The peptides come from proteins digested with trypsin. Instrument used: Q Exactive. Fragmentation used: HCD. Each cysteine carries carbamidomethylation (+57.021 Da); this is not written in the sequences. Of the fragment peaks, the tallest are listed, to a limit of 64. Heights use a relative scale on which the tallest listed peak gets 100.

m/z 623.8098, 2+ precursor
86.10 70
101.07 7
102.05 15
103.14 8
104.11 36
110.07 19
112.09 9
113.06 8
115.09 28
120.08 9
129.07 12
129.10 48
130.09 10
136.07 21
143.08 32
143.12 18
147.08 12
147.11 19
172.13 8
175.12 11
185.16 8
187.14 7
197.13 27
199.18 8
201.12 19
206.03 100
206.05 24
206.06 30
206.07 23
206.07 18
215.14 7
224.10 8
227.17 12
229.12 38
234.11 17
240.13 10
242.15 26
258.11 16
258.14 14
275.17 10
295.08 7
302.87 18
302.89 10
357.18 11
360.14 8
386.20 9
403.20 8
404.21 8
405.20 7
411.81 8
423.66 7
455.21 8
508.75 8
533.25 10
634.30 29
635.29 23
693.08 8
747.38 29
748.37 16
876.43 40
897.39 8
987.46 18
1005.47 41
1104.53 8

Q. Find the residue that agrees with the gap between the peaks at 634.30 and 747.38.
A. Observed difference: 113.08. Matching residue: leucine or isoleucine (L/I). Residue mass: 113.08.

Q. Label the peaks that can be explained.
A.
147.11 → y1 +K
275.17 → y2 +Q
404.21 → y3 +E
533.25 → y4 +E
634.30 → y5 +T
747.38 → y6 +L
876.43 → y7 +Q[Deamidated]
1005.47 → y8 +E
1104.53 → y9 +V
143.08 → b2 +AA
242.15 → b3 +V
129.10 → y1-H2O
130.09 → y1-NH3
258.14 → y2-NH3
386.20 → y3-H2O
987.46 → y8-H2O
115.09 → a2
360.14 → int. TEE
86.10 → imm(L/I)
101.07 → imm(Q)
102.05 → imm(E)

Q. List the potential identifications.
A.
* AAVEQ[Deamidated]LTEEQK | almost certain